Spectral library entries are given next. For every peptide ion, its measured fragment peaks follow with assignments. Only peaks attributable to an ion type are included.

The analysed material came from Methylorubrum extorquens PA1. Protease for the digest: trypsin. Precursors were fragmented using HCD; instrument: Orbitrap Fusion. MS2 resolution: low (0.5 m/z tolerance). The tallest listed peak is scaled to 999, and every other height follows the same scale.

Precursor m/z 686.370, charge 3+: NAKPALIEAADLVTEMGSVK
129.2 376 y1-H2O
186.1 171 b2
419.3 817 b8^2
454.7 419 b9^2
490.3 289 b10^2
521.2 389 y5
548.1 346 b11^2
595.4 210 b6
650.4 175 y6
708.4 504 b7
751.4 999 y7
752.4 316 y7 13C
837.6 378 b8
850.5 488 y8
851.6 328 y8 13C
1094.7 511 b11
1095.7 255 b11 13C
Estimated probability: 99%

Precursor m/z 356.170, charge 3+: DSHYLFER
120.2 999 imm(F)
136.2 505 imm(Y)
175.1 716 y1
286.2 237 y2-H2O
304.1 779 y2
322.2 224 b3-H2O
340.1 333 b3
432.8 69 y6^2
434.2 80 y3-NH3
451.2 689 y3
452.2 180 y3 13C
503.2 124 b4
564.4 113 y4
727.4 205 y5
728.5 78 y5 13C
Estimated probability: 99%

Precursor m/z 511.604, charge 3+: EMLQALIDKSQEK
129.1 209 y1-H2O
147.1 92 y1
233.1 149 a2
356.2 149 b3-H2O
424.3 327 y7^2
480.8 396 y8^2
491.3 202 y4
516.4 999 y9^2
580.4 286 y10^2
619.4 508 y5
637.0 429 y11^2
734.4 367 y6
847.5 338 y7
848.5 114 y7 13C
960.6 104 y8
1031.6 152 y9
Estimated probability: 99%